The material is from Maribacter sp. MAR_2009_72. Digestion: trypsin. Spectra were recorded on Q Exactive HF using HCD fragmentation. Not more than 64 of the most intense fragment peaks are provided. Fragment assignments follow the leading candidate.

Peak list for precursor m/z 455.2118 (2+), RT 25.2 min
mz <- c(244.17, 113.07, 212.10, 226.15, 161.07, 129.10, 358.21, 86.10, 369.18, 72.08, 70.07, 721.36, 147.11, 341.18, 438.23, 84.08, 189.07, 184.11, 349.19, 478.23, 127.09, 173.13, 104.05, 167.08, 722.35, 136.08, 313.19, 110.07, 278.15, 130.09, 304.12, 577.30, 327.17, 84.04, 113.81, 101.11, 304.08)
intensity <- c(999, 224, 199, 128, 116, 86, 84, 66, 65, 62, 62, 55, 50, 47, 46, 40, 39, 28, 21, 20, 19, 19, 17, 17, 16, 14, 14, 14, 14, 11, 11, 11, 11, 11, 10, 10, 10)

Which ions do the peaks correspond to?
y1 +K = 147.11, y2 +M = 278.15, y3 +A = 349.19, y4 +E = 478.23, y5 +V = 577.30, y7 +GS = 721.36, b2 +GM = 189.07, y1-H2O = 129.10, y1-NH3 = 130.09, a2 = 161.07, immonium V = 72.08, immonium E-H2O = 84.04, immonium K-NH3 = 84.08, immonium K = 101.11, immonium M = 104.05

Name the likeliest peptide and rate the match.
GMGSVEAMK (confident, 99%)

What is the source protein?
Inosine-5'-monophosphate dehydrogenase (guaB, A0ABY0ULX7, Maribacter dokdonensis), residues 390 to 398; the same sequence is also encoded elsewhere (other genes: 1).